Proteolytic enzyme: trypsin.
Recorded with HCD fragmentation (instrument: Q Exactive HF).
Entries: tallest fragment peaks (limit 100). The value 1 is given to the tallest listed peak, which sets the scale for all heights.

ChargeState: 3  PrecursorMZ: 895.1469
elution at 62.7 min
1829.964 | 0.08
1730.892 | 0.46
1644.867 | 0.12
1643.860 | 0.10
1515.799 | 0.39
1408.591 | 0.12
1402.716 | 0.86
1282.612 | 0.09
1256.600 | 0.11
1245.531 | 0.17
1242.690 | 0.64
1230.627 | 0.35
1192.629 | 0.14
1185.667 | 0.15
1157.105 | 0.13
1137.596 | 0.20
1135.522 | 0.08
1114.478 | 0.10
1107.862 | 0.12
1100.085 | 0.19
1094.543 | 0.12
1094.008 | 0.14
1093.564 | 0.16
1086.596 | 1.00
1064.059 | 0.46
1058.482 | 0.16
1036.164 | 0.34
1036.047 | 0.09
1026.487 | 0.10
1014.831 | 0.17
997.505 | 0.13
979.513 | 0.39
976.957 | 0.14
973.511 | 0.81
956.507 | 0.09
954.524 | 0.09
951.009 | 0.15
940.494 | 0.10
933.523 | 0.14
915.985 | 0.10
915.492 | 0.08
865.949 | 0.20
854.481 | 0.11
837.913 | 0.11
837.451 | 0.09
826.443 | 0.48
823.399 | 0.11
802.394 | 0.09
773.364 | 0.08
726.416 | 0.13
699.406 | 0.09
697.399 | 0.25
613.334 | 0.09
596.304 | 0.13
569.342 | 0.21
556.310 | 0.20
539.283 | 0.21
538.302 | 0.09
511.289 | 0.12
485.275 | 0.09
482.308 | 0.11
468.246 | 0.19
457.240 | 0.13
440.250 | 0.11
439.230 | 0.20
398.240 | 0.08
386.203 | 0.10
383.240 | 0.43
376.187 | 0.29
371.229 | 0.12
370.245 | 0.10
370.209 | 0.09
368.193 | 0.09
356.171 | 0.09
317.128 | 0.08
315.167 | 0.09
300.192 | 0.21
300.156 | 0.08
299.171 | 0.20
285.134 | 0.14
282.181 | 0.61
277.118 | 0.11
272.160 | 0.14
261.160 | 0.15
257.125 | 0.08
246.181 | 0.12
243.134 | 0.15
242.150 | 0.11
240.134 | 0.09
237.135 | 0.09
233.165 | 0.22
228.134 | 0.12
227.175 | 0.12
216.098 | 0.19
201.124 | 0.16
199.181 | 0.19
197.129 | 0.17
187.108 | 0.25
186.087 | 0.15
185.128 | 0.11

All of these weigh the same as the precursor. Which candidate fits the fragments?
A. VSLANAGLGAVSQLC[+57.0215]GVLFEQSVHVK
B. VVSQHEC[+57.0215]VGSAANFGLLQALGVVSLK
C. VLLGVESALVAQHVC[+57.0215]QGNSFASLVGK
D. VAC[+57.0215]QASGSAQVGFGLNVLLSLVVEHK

It is A, VSLANAGLGAVSQLC[+57.0215]GVLFEQSVHVK. Number of matched b and y ions: 31 for A, 0 for B, 1 for C and 0 for D.

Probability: 99%
Assignments: 1086.60 is y9+, 1402.72 is y12+, 973.51 is y8+, 1242.69 is y11+, 282.18 is b3-H2O+, 826.44 is y7+, 1730.89 is y15+, 383.24 is y3+, 1515.80 is y13+, 979.51 is y18++, 697.40 is y6+, 187.11 is b2+, 233.17 is int(LF-CO), 539.28 is b6-NH3+, 569.34 is y5+, 300.19 is b3+, 865.95 is y15++, 299.17 is int(LAN), 556.31 is b6+, 468.25 is b5-NH3+, 216.10 is int(SQ), 1100.09 is y21++, 201.12 is int(SL), 261.16 is int(LF), 951.01 is y17++, 1185.67 is y10+, 186.09 is int(AN), 272.16 is int(SLA), 1192.63 is y23++, 726.42 is b8+, 1157.11 is y22++, 596.30 is b7-NH3+, 246.18 is y2+, 371.23 is b4+, 228.13 is int(GLG), 1644.87 is y14+ M+1, 185.13 is int(LA), 854.48 is b10+, 242.15 is int(QL), 482.31 is y4+, 277.12 is int(FE), 915.99 is y16++ M+1, 1643.86 is y14+, 386.20 is int(SLAN), 370.21 is int(LANA), 538.30 is b6-H2O+, 237.14 is int(VH), 1036.05 is y19++, 315.17 is int(VSQ), 485.28 is b5+, 613.33 is b7+, 837.45 is b10-NH3+, 1829.96 is y16+, 317.13 is int(C[+57.0215]GV), 257.13 is int(ANA), 915.49 is y16++